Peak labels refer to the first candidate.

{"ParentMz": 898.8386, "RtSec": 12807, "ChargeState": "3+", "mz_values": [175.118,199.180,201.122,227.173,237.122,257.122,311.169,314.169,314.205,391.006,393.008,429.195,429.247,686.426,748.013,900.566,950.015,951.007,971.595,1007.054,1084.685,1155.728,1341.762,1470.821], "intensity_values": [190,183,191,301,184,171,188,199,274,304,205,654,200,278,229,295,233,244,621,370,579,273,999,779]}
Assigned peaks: y_13 (1341.76); y_14 (1470.82); int(IAED) (429.20); y_9 (971.60); y_10 (1084.69); int(LL) (227.17); y_8 (900.57); y_6 (686.43); int(SLL) (314.21); y_11 (1155.73); y_18++ (950.02); int(IAE) (314.17); int(SL) (201.12); y_1 (175.12); int(LL-CO) (199.18); b_3 (257.12)
Suggested sequence: AGQSLLIIAEDIEGEALATLVVNKAR
Probability: 0.90
Modified residues: none; Chemical formula: C118H204N32O39; Calculated mass: 2693.4963 Da; Precursor neutral mass: 2693.494 Da

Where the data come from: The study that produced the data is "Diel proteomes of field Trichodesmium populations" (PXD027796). Sample details: organism: Trichodesmium; material: colonies of mixed morphology; setting: open ocean surface, subtropical Atlantic; extract: SDS protein extract, tryptic digest. Digest: trypsin. Data acquired on Q Exactive HF.